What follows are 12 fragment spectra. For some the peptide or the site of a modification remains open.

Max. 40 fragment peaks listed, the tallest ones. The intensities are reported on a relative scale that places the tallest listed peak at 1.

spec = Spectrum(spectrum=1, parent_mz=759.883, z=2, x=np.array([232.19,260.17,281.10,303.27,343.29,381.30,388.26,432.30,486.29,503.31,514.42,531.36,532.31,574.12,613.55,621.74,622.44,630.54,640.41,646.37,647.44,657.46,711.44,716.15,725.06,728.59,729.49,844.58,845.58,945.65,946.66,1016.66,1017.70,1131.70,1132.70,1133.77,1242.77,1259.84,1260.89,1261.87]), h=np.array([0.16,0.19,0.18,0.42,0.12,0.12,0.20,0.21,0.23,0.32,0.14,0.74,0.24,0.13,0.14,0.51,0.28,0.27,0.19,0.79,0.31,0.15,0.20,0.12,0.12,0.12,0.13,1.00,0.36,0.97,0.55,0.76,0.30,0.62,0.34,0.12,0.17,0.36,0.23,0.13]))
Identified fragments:
m/z 844.58: y7
m/z 945.65: y8
m/z 646.37: y5
m/z 1016.66: y9
m/z 531.36: y4
m/z 1131.70: y10
m/z 946.66: y8 13C
m/z 303.27: y2
m/z 845.58: y7 13C
m/z 1259.84: y11
m/z 1132.70: y10 13C
m/z 503.31: b4
m/z 647.44: y5 13C
m/z 1017.70: y9 13C
m/z 630.54: y11 2+
m/z 532.31: y4 13C
m/z 486.29: b4-NH3
m/z 1260.89: y11 13C
m/z 432.30: y3
m/z 388.26: b3
m/z 260.17: b2
m/z 1242.77: y11-NH3
m/z 232.19: a2
m/z 514.42: y4-NH3
Best candidate: C(cam)VQDATVVDVEKR
P(correct): 0.99
Modified residues: carbamidomethylation on C1
Precursor neutral mass: 1517.751 Da

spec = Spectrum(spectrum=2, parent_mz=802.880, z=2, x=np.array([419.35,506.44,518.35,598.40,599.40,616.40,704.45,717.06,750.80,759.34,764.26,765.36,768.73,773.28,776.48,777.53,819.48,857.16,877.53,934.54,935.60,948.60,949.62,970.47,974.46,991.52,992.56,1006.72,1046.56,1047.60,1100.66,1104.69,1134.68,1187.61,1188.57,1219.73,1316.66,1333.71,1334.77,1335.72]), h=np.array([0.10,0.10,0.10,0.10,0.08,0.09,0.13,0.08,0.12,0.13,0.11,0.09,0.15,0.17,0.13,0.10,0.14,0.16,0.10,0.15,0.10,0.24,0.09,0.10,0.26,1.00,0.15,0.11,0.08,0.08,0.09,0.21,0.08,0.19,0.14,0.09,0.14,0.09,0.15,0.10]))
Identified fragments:
m/z 948.60: y8
m/z 1316.66: b12-NH3
m/z 419.35: y3
m/z 877.53: y7
m/z 506.44: y4
m/z 949.62: y8 13C
m/z 1333.71: b12
Best candidate: (cam)-AEAEAQAEELSFPR
P(correct): 0.30
Precursor neutral mass: 1603.745 Da

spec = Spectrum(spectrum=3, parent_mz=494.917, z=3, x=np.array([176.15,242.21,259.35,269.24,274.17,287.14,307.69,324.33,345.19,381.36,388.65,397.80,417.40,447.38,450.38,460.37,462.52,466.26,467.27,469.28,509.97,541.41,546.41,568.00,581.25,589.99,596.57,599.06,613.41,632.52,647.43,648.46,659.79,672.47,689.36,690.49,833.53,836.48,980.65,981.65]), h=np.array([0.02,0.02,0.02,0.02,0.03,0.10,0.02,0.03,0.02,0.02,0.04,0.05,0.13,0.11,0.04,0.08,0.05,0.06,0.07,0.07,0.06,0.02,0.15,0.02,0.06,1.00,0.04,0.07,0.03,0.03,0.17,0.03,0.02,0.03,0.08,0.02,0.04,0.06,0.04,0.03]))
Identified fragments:
m/z 589.99: y10-H2O 2+
m/z 647.43: y5
m/z 546.41: y4
m/z 417.40: y7-H2O 2+
m/z 447.38: y3
m/z 287.14: b2
m/z 460.37: b8-H2O 2+
m/z 689.36: b6
m/z 467.27: b4-H2O
m/z 599.06: y10 2+
m/z 469.28: b8 2+
m/z 836.48: b7
m/z 509.97: b9-H2O 2+
m/z 397.80: y6 2+
m/z 833.53: y7-H2O
m/z 324.33: y5 2+
m/z 648.46: y5 13C
m/z 632.52: b5
m/z 690.49: b6 13C
m/z 269.24: b2-H2O
m/z 345.19: b6 2+
Best candidate: (cam)-TQPTFGFTVNWK
P(correct): 0.70
Precursor neutral mass: 1481.729 Da

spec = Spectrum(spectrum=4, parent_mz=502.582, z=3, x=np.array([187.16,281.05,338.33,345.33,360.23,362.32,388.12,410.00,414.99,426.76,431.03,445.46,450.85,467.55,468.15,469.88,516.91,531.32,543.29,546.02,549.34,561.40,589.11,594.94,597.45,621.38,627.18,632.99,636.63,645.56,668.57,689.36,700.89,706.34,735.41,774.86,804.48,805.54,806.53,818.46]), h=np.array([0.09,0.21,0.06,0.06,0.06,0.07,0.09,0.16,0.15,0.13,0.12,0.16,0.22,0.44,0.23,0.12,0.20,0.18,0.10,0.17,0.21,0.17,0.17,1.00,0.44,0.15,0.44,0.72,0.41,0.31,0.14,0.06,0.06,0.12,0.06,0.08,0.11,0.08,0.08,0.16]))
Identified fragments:
m/z 594.94: b10 2+
m/z 627.18: y11 2+
m/z 546.02: y10 2+
m/z 445.46: y4
m/z 621.38: b11-H2O 2+
m/z 689.36: y6
m/z 345.33: y6 2+
Best candidate: NHYGWSALMQAAR as its M+1 isotope
P(correct): 0.35
Precursor neutral mass: 1504.724 Da (M+1 peak)

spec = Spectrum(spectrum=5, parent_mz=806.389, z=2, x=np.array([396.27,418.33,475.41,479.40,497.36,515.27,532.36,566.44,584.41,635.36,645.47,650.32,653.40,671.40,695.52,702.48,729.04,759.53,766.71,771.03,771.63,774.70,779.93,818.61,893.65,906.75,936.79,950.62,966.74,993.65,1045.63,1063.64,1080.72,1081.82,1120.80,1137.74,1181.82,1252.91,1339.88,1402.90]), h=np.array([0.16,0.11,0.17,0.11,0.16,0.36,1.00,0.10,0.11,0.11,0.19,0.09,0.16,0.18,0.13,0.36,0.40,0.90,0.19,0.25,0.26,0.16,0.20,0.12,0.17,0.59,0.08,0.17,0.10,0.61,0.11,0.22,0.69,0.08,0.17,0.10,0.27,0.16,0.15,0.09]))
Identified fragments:
m/z 532.36: b5 or y6
m/z 759.53: y9
m/z 1080.72: y12
m/z 993.65: y11
m/z 906.75: y10
m/z 515.27: b5-NH3
m/z 702.48: y8
m/z 1181.82: y13
m/z 1063.64: b11-NH3 or y12-NH3
m/z 645.47: y7
m/z 475.41: y5
m/z 497.36: y11 2+
m/z 1339.88: y15
m/z 418.33: y4
m/z 1137.74: b12
m/z 1081.82: y12 13C
Best candidate: (cam)-QSSATSSFGGLGGGSVR
P(correct): 0.60
Precursor neutral mass: 1610.763 Da

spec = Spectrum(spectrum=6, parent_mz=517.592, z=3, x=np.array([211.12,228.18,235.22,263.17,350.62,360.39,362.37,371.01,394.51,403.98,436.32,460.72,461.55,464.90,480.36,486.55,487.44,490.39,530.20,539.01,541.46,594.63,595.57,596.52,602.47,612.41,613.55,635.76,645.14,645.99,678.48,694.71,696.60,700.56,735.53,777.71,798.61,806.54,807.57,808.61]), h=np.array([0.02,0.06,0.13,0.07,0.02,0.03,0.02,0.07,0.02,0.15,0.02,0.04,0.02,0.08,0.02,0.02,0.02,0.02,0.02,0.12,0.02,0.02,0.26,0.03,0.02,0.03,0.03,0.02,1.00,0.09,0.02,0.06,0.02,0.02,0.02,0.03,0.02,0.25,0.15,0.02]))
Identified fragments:
m/z 645.14: y10 2+
m/z 595.57: y9 2+
m/z 235.22: a2
m/z 539.01: y8 2+ or b9 2+
m/z 263.17: b2
m/z 694.71: y11 2+
m/z 360.39: y2
m/z 394.51: y6 2+
m/z 362.37: b3
Best candidate: YVVLC(cam)ESPQDK(cam)R
P(correct): 0.60
Alternatives: YVVLC(cam)ESPQD(cam)KR (0.15)
Precursor neutral mass: 1549.754 Da

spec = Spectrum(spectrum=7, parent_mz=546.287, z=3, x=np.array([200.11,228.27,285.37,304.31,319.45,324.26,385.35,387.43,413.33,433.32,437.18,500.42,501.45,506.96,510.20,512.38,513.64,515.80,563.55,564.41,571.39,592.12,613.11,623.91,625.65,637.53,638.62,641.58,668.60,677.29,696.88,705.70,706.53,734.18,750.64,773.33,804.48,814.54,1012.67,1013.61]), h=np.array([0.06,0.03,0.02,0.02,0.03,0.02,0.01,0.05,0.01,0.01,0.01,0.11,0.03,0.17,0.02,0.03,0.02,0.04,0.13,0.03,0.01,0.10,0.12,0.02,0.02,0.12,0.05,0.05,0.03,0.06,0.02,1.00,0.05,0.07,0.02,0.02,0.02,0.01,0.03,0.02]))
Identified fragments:
m/z 705.70: y12 2+
m/z 506.96: y8 2+
m/z 563.55: y9 2+
m/z 613.11: y10 2+
m/z 200.11: a2
m/z 228.27: b2
m/z 512.38: b5
m/z 1012.67: y8
m/z 625.65: b6
m/z 1013.61: y8 13C
m/z 304.31: y2
m/z 433.32: y3
m/z 814.54: y6
m/z 413.33: b4
Best candidate: (cam)-GIGQVLPTHLMEER
P(correct): 0.70
Precursor neutral mass: 1635.839 Da

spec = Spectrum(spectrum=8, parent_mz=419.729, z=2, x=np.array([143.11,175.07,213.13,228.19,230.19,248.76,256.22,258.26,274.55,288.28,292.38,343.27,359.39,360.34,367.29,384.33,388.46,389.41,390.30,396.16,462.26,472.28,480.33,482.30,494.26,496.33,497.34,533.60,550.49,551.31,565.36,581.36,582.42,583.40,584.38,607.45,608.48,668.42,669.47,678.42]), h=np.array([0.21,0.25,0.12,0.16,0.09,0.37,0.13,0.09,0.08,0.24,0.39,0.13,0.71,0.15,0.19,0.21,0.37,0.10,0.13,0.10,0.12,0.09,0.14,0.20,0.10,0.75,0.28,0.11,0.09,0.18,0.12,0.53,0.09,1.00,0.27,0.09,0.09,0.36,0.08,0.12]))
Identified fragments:
m/z 583.40: y5
m/z 496.33: y4
m/z 359.39: y3
m/z 292.38: y5 2+
m/z 248.76: y4 2+
m/z 497.34: y4 13C
m/z 584.38: y5 13C
m/z 175.07: y1
m/z 288.28: y2
m/z 143.11: b2
m/z 551.31: b6
m/z 228.19: a3
m/z 360.34: y3 13C
m/z 480.33: b5
m/z 343.27: b4
m/z 256.22: b3
m/z 462.26: b5-H2O
m/z 565.36: y5-H2O
Best candidate: (fo)-GGLSHALR
P(correct): 0.90
Modified residues: formylation on the N-terminus
Precursor neutral mass: 837.443 Da

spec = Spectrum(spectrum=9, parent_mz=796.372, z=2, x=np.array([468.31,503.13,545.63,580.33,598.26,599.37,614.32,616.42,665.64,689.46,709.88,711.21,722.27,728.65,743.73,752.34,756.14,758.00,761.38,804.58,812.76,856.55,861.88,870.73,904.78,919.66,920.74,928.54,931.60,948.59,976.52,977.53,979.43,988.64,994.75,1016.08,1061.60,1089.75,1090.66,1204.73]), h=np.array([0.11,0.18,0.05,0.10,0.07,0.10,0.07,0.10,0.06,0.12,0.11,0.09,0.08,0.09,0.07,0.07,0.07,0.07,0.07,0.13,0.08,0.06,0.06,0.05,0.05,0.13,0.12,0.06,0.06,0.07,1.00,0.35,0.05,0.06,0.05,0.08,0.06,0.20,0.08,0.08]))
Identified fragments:
m/z 976.52: y8
m/z 977.53: y8 13C
m/z 1089.75: y9
m/z 503.13: b5 or y4
m/z 804.58: y6
m/z 919.66: y7
m/z 689.46: y5
m/z 599.37: b6-NH3
m/z 616.42: b6
m/z 1204.73: y10
m/z 1090.66: y9 13C
m/z 1061.60: a10
m/z 545.63: y9 2+
Best candidate: SSVNDIGDDWK(fo)ATR
P(correct): 0.85
Modified residues: formylation on K11
Precursor neutral mass: 1590.729 Da

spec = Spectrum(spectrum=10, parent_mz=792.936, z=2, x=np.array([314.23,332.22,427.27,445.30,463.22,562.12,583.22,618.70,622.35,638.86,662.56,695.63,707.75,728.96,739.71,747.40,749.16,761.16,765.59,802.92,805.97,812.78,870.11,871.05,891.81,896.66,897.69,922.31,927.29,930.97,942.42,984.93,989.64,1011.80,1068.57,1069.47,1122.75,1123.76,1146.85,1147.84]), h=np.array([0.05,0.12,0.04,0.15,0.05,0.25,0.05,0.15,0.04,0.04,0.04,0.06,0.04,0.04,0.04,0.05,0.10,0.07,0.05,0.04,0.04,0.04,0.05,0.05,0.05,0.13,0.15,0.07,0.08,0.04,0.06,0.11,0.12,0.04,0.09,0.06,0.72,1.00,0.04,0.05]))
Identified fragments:
m/z 1122.75: y10
m/z 562.12: y10 2+
m/z 445.30: y4
m/z 618.70: y11 2+
m/z 896.66: y8
m/z 332.22: y3
m/z 463.22: b4
m/z 314.23: y3-H2O
m/z 427.27: y4-H2O
Best candidate: (ac)-GYSLPEPIQLLNAK
P(correct): 0.35
Precursor neutral mass: 1583.857 Da

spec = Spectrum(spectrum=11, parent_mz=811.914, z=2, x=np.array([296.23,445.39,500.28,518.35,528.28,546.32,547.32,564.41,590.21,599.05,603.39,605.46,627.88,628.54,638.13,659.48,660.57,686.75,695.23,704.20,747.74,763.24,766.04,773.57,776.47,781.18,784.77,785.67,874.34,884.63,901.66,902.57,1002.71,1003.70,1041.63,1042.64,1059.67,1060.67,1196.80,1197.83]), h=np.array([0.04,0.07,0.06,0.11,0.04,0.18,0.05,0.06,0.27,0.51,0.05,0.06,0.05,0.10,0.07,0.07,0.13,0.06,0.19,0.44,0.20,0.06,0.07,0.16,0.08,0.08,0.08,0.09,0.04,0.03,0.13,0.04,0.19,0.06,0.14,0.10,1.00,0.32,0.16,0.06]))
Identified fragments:
m/z 1059.67: y9
m/z 599.05: y10 2+
m/z 704.20: y12 2+
m/z 1060.67: y9 13C
m/z 590.21: b11 2+ or y10-H2O 2+
m/z 747.74: y13 2+
m/z 1002.71: y8
m/z 695.23: y12-H2O 2+
m/z 546.32: b5-H2O
m/z 773.57: y6
m/z 1196.80: y10
m/z 1041.63: y9-H2O
m/z 901.66: y7
m/z 445.39: y3
m/z 659.48: y5
m/z 1003.70: y8 13C
m/z 564.41: b5
m/z 1197.83: y10 13C
m/z 547.32: b5-H2O 13C
m/z 603.39: b6-H2O
m/z 902.57: y7 13C
m/z 296.23: b3-H2O
m/z 884.63: y7-NH3
Best candidate: ESPLHGTQNTINK(fo)R
P(correct): 0.85
Modified residues: formylation on K13
Precursor neutral mass: 1621.813 Da

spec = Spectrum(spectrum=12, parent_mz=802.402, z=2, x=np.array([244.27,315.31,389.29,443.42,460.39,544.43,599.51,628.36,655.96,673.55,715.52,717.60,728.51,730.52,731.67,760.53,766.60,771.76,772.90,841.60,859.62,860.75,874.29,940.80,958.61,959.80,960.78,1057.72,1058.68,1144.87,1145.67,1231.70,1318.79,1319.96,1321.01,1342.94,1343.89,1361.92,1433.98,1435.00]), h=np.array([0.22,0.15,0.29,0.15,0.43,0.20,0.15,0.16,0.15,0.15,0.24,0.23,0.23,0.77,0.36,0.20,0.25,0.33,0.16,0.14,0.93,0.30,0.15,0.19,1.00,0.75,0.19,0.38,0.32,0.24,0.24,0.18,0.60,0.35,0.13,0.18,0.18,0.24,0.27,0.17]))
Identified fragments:
m/z 958.61: y8
m/z 859.62: y7
m/z 730.52: y6
m/z 959.80: y8 13C
m/z 1318.79: y12
m/z 460.39: b4
m/z 1057.72: y9
m/z 731.67: y6 13C
m/z 1319.96: y12 13C
m/z 1058.68: y9 13C
m/z 860.75: y7 13C
m/z 1433.98: y13
m/z 1144.87: y10
m/z 728.51: b7-NH3
m/z 717.60: y13 2+
m/z 244.27: y2
m/z 544.43: y5
m/z 1231.70: y11
m/z 1435.00: y13 13C
m/z 628.36: b6-H2O
m/z 443.42: y4
m/z 315.31: y3
m/z 841.60: y7-H2O
Best candidate: (ac)-KDSSSVVEWTQAPK
P(correct): 0.85
Modified residues: acetylation on the N-terminus
Precursor neutral mass: 1602.789 Da

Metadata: Material from Homo sapiens was analysed. Digested with trypsin. Source instrument: LTQ Orbitrap Velos. Low-resolution MS/MS; allow 0.5 m/z on fragment masses.